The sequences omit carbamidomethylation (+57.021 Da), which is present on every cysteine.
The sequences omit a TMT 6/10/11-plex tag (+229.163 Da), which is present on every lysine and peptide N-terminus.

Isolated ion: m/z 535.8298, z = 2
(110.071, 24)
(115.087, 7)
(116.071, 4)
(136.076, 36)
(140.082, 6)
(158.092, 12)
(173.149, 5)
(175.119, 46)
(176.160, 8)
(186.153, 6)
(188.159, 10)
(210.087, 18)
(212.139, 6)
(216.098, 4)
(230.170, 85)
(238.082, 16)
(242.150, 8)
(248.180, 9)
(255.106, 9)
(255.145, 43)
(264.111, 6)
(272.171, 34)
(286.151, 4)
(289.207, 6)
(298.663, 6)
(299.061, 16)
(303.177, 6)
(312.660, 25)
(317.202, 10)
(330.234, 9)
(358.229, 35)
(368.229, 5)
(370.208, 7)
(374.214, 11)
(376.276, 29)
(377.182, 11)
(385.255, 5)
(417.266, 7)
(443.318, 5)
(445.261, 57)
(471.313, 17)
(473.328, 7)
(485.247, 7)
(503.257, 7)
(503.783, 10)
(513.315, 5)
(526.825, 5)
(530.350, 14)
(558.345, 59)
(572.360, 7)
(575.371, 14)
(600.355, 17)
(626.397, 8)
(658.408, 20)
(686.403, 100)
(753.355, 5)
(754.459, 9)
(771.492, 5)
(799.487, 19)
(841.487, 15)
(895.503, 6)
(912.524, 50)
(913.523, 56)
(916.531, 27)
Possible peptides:
1. SQLQIPR (confidence 0.99)
Modified residues: only the fixed ones | Theoretical neutral mass: 1069.6447 Da | Precursor error: +0.3 ppm | Backbone bonds with an ion: 6 of 6 | From protein: Phosphofurin acidic cluster sorting protein 2 (PACS2, A0A0B8RVM7) | Taxon: Sus scrofa
Assigned peaks: 686.403 [b4] | 230.170 [cleaved tag] | 558.345 [b3] | 445.261 [b2] | 175.119 [y1] | 255.145 [y2-NH3] | 272.171 [y2] | 658.408 [a4] | 799.487 [b5] | 530.350 [a3] | 158.092 [y1-NH3] | 317.202 [b1] | 754.459 [y6] | 626.397 [y5] | 417.266 [a2] | 370.208 [QLQ internal] | 289.207 [a1] | 385.255 [y3] | 771.492 [a5] | 526.825 [prec-H2O^2] | 368.229 [y3-NH3] | 513.315 [y4]

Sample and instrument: Sample source (organism): Sus scrofa domesticus. The peptides come from proteins digested with trypsin. Recorded with HCD fragmentation (instrument: Orbitrap Fusion Lumos).